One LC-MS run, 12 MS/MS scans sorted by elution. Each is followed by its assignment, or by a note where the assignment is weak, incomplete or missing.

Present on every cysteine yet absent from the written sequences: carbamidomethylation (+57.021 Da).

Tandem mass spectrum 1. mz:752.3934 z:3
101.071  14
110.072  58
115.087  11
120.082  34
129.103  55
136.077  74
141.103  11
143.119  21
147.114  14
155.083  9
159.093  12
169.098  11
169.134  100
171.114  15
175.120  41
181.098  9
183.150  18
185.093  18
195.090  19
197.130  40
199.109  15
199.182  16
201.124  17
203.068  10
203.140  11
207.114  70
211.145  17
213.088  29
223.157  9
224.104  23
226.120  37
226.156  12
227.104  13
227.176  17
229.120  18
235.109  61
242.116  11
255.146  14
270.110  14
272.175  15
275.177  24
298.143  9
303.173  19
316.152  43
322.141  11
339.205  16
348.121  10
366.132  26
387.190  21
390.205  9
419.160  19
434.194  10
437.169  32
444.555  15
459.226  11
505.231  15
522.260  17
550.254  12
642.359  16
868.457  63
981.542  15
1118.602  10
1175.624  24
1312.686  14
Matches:
1) GSPVFDPQLHGHIPEEQLPR picked at isotope +2 (85%)
Backbone bonds with an ion: 9 of 19
Neutral mass: 2254.158 Da (M+2 peak)
Stretches of unproven order: G1-P3, V4-L9, P14-E15, E16-L18
Marked peaks: {"y1": 175.120, "y2": 272.175, "y5": 642.359, "y7": 868.457, "y8": 981.542, "y9": 1118.602, "y10": 1175.624, "y11": 1312.686, "b3": 242.116, "y2-NH3": 255.146, "b3-H2O": 224.104, "int. PQL": 339.205, "int. PVFD": 459.226, "imm Q": 101.071, "imm H": 110.072, "imm F": 120.082}

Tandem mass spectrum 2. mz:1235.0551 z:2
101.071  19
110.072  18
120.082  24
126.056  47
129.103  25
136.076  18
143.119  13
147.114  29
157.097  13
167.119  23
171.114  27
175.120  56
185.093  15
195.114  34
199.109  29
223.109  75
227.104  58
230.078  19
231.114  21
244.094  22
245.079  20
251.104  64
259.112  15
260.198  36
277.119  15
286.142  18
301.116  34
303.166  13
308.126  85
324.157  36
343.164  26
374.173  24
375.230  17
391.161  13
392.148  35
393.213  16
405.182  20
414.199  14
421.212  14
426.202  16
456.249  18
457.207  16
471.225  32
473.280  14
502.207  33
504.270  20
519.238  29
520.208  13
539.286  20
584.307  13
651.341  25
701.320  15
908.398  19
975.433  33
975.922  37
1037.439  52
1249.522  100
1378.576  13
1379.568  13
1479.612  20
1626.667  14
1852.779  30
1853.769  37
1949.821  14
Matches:
1) SYGLPPPEFTEPDETNSSPSCR picked at isotope +2 (99%)
Backbone bonds with an ion: 12 of 21
Neutral mass: 2468.096 Da (M+2 peak)
Stretches of unproven order: S1-Y2, P7-E8, T10-E11, P12-D13, T15-S18, P19-C21
Marked peaks: {"y1": 175.120, "y4": 519.238, "y8": 908.398, "y9": 1037.439, "y11": 1249.522, "y13": 1479.612, "y14": 1626.667, "y16": 1852.779, "y17": 1949.821, "b2": 251.104, "b3": 308.126, "b4": 421.212, "y4-NH3": 502.207, "a2": 223.109, "a4": 393.213, "int. PPE": 324.157, "int. PEF": 374.173, "int. PPEF": 471.225, "int. PPEFTE": 701.320, "imm F": 120.082, "imm Y": 136.076, "y16 13C": 1853.769}

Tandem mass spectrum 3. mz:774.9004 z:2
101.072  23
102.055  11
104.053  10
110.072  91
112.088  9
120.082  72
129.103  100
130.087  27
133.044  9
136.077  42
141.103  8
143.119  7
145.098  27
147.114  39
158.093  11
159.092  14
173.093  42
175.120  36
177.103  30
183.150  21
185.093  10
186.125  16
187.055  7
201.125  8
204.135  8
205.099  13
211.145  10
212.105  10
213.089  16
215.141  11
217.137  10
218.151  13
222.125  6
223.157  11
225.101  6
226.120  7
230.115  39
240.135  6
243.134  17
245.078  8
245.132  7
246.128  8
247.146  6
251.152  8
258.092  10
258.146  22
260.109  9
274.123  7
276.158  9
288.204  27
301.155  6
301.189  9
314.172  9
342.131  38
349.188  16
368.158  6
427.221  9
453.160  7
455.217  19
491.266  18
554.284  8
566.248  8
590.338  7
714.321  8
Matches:
1) TAGFQPDELVCIAK (80%)
Neutral mass: 1547.786 Da
Marked peaks: {"y1": 147.114, "y2": 218.151, "y4": 491.266, "y5": 590.338, "b2": 173.093, "b3": 230.115, "y1-H2O": 129.103, "y1-NH3": 130.087, "y2-NH3": 201.125, "b3-H2O": 212.105, "a2": 145.098, "int. PDE": 342.131, "int. PDEL": 455.217, "int. PDELV": 554.284, "int. PDELVC": 714.321, "imm Q": 101.072, "imm E": 102.055, "imm F": 120.082, "imm C(cam)": 133.044}

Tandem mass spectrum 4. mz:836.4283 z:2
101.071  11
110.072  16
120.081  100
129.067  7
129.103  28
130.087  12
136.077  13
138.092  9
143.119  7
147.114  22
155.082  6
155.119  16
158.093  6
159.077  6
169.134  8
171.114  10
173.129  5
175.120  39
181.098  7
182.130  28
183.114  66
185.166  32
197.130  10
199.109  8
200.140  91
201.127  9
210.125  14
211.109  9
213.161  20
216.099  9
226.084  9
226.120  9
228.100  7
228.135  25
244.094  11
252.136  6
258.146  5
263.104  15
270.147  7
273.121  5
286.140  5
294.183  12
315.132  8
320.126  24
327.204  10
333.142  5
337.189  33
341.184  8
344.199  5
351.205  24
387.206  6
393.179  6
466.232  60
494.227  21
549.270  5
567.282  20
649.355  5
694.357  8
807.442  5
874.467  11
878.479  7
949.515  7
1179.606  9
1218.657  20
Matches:
1) QVFDGLSSASITN(+0.98)GFK (90%)
Precursor error: +16.1 ppm
Backbone bonds with an ion: 6 of 15
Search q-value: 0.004
Neutral mass: 1670.842 Da
Stretches of unproven order: Q1-V2, F3-I11
Marked peaks: {"y1": 147.114, "y2": 294.183, "y3": 351.205, "y4": 466.232, "y5": 567.282, "b2": 228.135, "y1-H2O": 129.103, "y1-NH3": 130.087, "y5-H2O": 549.270, "b2-H2O": 210.125, "b2-NH3": 211.109, "a1": 101.071, "a2": 200.140, "int. GLS": 258.146, "int. DGL": 286.140, "int. FDG": 320.126, "int. SSAS": 333.142, "imm F": 120.081}

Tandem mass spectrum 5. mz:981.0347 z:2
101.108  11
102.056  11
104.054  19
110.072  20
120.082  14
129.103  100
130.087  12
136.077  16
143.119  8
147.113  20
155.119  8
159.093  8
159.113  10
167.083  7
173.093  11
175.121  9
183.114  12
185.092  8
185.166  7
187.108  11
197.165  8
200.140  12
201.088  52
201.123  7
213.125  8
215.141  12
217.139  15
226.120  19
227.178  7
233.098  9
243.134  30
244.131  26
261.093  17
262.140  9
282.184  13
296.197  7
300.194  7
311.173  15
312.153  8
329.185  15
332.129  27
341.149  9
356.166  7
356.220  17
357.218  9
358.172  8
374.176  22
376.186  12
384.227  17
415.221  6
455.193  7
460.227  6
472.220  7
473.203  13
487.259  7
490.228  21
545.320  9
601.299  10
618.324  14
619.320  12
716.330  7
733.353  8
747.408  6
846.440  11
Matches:
1) KAEMLELLSVLDKNNDK picked at isotope +1 (99%)
Backbone bonds with an ion: 10 of 16
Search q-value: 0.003
Neutral mass: 1960.055 Da (M+1 peak)
Stretches of unproven order: K1-A2, L5-V10
Marked peaks: {"y1": 147.113, "y2": 262.140, "y3": 376.186, "y4": 490.228, "y5": 618.324, "y6": 733.353, "y7": 846.440, "b2": 200.140, "b3": 329.185, "b4": 460.227, "y1-H2O": 129.103, "y1-NH3": 130.087, "y2-H2O": 244.131, "y3-H2O": 358.172, "y4-H2O": 472.220, "y4-NH3": 473.203, "y5-NH3": 601.299, "y6-NH3": 716.330, "b2-NH3": 183.114, "b3-H2O": 311.173, "b3-NH3": 312.153, "a1": 101.108, "int. LSV-H2O": 282.184, "int. LSV": 300.194, "int. AEM": 332.129, "int. EML-H2O": 356.166, "int. LEL": 356.220, "int. LDK": 357.218, "int. EML": 374.176, "int. SVLD": 415.221, "int. MLEL": 487.259, "imm E": 102.056, "imm M": 104.054}

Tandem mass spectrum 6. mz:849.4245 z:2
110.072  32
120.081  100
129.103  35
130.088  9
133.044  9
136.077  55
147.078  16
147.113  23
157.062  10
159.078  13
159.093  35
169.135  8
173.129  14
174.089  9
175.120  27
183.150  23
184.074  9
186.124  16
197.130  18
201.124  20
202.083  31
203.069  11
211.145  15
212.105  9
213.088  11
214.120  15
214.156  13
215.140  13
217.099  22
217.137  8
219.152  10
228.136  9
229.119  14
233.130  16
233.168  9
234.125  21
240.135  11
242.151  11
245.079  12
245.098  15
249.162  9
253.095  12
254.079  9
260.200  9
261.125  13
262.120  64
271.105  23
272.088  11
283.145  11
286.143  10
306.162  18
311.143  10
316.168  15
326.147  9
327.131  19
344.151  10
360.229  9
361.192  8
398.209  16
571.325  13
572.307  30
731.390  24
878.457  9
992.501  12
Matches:
1) FNVDEVNFPITNMR picked at isotope +2 (99%)
Backbone bonds with an ion: 7 of 13
Neutral mass: 1696.834 Da (M+2 peak)
Stretches of unproven order: F1-N2, D4-V6, P9-N12
Marked peaks: {"y1": 175.120, "y2": 306.162, "y6": 731.390, "y7": 878.457, "y8": 992.501, "b2": 262.120, "b3": 361.192, "b2-NH3": 245.098, "a2": 234.125, "imm F": 120.081}

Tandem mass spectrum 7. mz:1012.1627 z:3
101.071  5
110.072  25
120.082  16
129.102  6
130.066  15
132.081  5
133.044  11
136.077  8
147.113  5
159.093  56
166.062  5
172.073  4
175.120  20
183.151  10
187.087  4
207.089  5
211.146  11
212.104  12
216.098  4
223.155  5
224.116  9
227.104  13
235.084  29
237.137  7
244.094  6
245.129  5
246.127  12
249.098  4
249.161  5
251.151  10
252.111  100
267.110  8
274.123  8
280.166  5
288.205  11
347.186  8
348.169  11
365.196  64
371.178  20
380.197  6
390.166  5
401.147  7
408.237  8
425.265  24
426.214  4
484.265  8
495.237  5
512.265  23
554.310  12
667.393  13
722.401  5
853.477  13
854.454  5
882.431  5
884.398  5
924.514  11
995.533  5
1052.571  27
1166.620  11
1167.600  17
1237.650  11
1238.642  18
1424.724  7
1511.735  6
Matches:
1) NHLFPLCIGGGNDQSWAN(+0.98)GAAWIEHLR (98%)
Precursor error: +11.8 ppm
Backbone bonds with an ion: 16 of 26
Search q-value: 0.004
Neutral mass: 3033.466 Da
Stretches of unproven order: N1-H2, P5-L6, I8-S15, G19-A20
Marked peaks: {"y1": 175.120, "y2": 288.205, "y3": 425.265, "y4": 554.310, "y5": 667.393, "y6": 853.477, "y7": 924.514, "y9": 1052.571, "y10": 1167.600, "y11": 1238.642, "y12": 1424.724, "b2": 252.111, "b3": 365.196, "b4": 512.265, "b6": 722.401, "b7": 882.431, "y3-NH3": 408.237, "b2-NH3": 235.084, "b3-H2O": 347.186, "b3-NH3": 348.169, "b4-NH3": 495.237, "a2": 224.116, "int. GN": 172.073, "int. PL-CO": 183.151, "int. PL": 211.146, "int. QS": 216.098, "int. HL-CO": 223.155, "int. DQ": 244.094, "int. FP": 245.129, "int. LC-CO": 246.127, "int. EH-H2O": 249.098, "int. HL": 251.151, "int. EH": 267.110, "int. LC": 274.123, "int. PLC": 371.178, "int. IEH": 380.197, "int. PLCI": 484.265, "imm Q": 101.071, "imm H": 110.072, "imm F": 120.082, "imm C(cam)": 133.044, "imm W": 159.093}

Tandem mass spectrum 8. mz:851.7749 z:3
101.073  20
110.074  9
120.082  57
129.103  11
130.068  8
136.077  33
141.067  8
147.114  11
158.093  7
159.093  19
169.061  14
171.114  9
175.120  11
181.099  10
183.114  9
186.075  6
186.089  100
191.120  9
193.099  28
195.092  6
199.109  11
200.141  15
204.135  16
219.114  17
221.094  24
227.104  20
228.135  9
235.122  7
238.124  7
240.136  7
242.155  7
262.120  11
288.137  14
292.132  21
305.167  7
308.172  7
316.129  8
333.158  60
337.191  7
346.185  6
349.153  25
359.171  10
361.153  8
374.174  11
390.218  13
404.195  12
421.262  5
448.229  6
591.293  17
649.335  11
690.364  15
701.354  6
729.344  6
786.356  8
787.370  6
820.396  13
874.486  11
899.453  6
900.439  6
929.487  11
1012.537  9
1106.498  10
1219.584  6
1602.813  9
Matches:
1) ANFAVGYQVPEFAFHGLISNWGK picked at isotope +1 (85%)
Backbone bonds with an ion: 9 of 22
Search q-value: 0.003
Neutral mass: 2552.303 Da (M+1 peak)
Stretches of unproven order: A1-N2, V5-V9, P10-H15, G16-I18, S19-N20
Marked peaks: {"y1": 147.114, "y2": 204.135, "y3": 390.218, "y5": 591.293, "y8": 874.486, "y14": 1602.813, "b2": 186.089, "b3": 333.158, "b4": 404.195, "y1-H2O": 129.103, "b2-NH3": 169.061, "b3-NH3": 316.129, "a2": 158.093, "int. AV": 171.114, "int. FA-CO": 191.120, "int. GY-CO": 193.099, "int. PE-CO": 199.109, "int. QV-CO": 200.141, "int. FA": 219.114, "int. GY": 221.094, "int. PE": 227.104, "int. QV": 228.135, "int. NF": 262.120, "int. YQ": 292.132, "int. HGL": 308.172, "int. GYQ": 349.153, "int. PEF": 374.174, "int. HGLI": 421.262, "int. PEFAFH": 729.344, "imm Q": 101.073, "imm H": 110.074, "imm F": 120.082, "imm Y": 136.077, "imm W": 159.093}

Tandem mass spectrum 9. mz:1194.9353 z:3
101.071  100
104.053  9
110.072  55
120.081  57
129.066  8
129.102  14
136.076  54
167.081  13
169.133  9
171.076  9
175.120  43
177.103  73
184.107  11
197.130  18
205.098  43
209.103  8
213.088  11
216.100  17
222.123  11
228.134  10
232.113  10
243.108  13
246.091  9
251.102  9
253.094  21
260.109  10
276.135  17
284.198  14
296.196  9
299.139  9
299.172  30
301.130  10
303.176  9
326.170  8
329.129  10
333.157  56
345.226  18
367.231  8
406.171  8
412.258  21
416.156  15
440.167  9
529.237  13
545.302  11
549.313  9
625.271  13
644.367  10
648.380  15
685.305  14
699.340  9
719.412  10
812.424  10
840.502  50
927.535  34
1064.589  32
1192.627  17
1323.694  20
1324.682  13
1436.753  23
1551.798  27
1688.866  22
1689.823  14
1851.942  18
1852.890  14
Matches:
1) GFQMNTSYYNQLGLLYHDIMQHSPVVAEAVR picked at isotope +1 (40%)
2) GFQMN(+0.98)TSYYNQLGLLYHDIMQHSPVVAEAVR (30%)
3) GFQMNTSYYN(+0.98)QLGLLYHDIMQHSPVVAEAVR (25%)
4) GFQMNTSYYNQ(+0.98)LGLLYHDIMQHSPVVAEAVR (5%)
Either deamidation, or the instrument picked a heavier isotope.
Neutral mass: 3581.784 Da (M+1 peak)
Marked peaks, assuming the first: {"y1": 175.120, "y3": 345.226, "y5": 545.302, "y6": 644.367, "y8": 840.502, "y9": 927.535, "y10": 1064.589, "y11": 1192.627, "y12": 1323.694, "y13": 1436.753, "y14": 1551.798, "y15": 1688.866, "y16": 1851.942, "b2": 205.098, "b3": 333.157, "a2": 177.103, "int. PV-CO": 169.133, "int. PV": 197.130, "int. NT": 216.100, "int. QM-CO": 232.113, "int. NQ": 243.108, "int. MN": 246.091, "int. SY": 251.102, "int. HD": 253.094, "int. QM": 260.109, "int. FQ": 276.135, "int. LGL": 284.198, "int. PVV": 296.196, "int. QLG": 299.172, "int. YH": 301.130, "int. YNQ": 406.171, "int. QLGL": 412.258, "int. YHD": 416.156, "imm Q": 101.071, "imm M": 104.053, "imm H": 110.072, "imm F": 120.081, "imm Y": 136.076}

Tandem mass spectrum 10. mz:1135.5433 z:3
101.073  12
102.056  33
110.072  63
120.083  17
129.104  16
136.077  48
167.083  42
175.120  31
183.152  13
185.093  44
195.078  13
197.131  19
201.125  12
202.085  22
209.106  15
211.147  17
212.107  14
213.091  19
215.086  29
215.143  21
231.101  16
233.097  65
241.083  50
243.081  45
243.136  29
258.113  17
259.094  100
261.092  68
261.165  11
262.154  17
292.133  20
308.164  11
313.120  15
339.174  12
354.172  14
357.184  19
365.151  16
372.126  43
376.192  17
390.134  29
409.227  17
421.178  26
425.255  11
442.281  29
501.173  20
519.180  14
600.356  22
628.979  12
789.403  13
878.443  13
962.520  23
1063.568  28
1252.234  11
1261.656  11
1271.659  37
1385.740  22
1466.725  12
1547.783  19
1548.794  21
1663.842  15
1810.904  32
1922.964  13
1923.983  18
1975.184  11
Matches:
1) EMEEIESNYQEVIFDYLHATAYQGTPLGR picked at isotope +1 (70%)
2) EMEEIESN(+0.98)YQEVIFDYLHATAYQGTPLGR (15%)
Either deamidation, or the instrument picked a heavier isotope.
Neutral mass: 3403.608 Da (M+1 peak)
Marked peaks, assuming the first: {"y1": 175.120, "y4": 442.281, "y6": 600.356, "y9": 962.520, "y10": 1063.568, "y12": 1271.659, "y14": 1547.783, "y17": 1922.964, "b2": 261.092, "b3": 390.134, "b4": 519.180, "y4-NH3": 425.255, "b2-H2O": 243.081, "b3-H2O": 372.126, "b4-H2O": 501.173, "a1": 102.056, "a2": 233.097, "int. PL-CO": 183.152, "int. SN": 202.085, "int. HA": 209.106, "int. PL": 211.147, "int. EI-CO": 215.143, "int. EE-CO": 231.101, "int. EE-H2O": 241.083, "int. EI": 243.136, "int. QE": 258.113, "int. EE": 259.094, "int. YQ": 292.133, "int. SNY": 365.151, "int. IFD": 376.192, "int. YQE": 421.178, "imm Q": 101.073, "imm H": 110.072, "imm F": 120.083, "imm Y": 136.077, "y14 13C": 1548.794, "y17 13C": 1923.983}

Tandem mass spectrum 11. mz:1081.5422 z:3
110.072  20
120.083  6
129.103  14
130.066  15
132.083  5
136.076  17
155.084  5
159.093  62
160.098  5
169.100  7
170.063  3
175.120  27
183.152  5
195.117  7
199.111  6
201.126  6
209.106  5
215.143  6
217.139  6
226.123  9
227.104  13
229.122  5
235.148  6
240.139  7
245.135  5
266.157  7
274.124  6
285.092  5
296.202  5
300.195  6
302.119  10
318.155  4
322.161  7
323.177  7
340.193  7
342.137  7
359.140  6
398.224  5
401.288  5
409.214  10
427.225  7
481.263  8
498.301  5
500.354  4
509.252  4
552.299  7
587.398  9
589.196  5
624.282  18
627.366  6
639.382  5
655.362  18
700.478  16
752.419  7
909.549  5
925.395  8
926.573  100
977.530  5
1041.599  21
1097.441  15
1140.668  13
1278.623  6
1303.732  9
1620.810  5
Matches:
1) KELFHPPAGWDWDGDWYVDPELSVLIR picked at isotope +2 (99%)
Backbone bonds with an ion: 13 of 26
Neutral mass: 3241.605 Da (M+2 peak)
Stretches of unproven order: K1-H5, P7-G9, W10-D11, W12-W16, P20-E21
Marked peaks: {"y1": 175.120, "y3": 401.288, "y4": 500.354, "y5": 587.398, "y6": 700.478, "y8": 926.573, "y9": 1041.599, "y10": 1140.668, "y11": 1303.732, "b5": 655.362, "b6": 752.419, "b9": 977.530, "b11": 1278.623, "y8-NH3": 909.549, "b2-H2O": 240.139, "a5": 627.366, "p++": 1620.810, "int. PA": 169.100, "int. PE-CO": 199.111, "int. LS": 201.126, "int. PE": 227.104, "int. LSV": 300.195, "int. GWD": 359.140, "int. LFH": 398.224, "int. PPAGW": 509.252, "int. PPAGWD": 624.282, "imm H": 110.072, "imm F": 120.083, "imm Y": 136.076, "imm W": 159.093, "imm W 13C": 160.098}

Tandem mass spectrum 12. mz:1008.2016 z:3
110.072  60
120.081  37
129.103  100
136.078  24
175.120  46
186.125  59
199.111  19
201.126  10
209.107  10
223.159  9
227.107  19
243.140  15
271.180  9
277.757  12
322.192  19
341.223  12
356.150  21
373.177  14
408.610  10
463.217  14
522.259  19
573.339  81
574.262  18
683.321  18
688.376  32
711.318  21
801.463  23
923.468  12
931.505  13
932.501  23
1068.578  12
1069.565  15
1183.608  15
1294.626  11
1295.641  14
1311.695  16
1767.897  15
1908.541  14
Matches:
1) FGKPEEFAHLVETIIQNHMLN(+0.98)GEVIR (90%)
Precursor error: +14.8 ppm
Backbone bonds with an ion: 8 of 25
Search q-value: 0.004
Neutral mass: 3021.583 Da
Stretches of unproven order: F1-H9, L10-Q16, G22-I25
Marked peaks: {"y1": 175.120, "y5": 573.339, "y6": 688.376, "y7": 801.463, "y8": 932.501, "y9": 1069.565, "y10": 1183.608, "b9++": 522.259, "y2-NH3": 271.180, "y11-NH3": 1294.626, "int. GK": 186.125, "int. PE-CO": 199.111, "int. AH": 209.107, "int. PE": 227.107, "int. AHL": 322.192, "int. PEE": 356.150, "int. PEEFA": 574.262, "int. PEEFAH": 711.318, "imm H": 110.072, "imm F": 120.081}

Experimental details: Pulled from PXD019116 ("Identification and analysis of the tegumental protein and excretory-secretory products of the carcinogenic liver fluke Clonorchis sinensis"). Organisms in this study: Rattus norvegicus and Clonorchis sinensis. Experimental condition: time: adult stage. Peptides were generated by digestion with trypsin. Mass spectrometer used: LTQ Orbitrap Elite.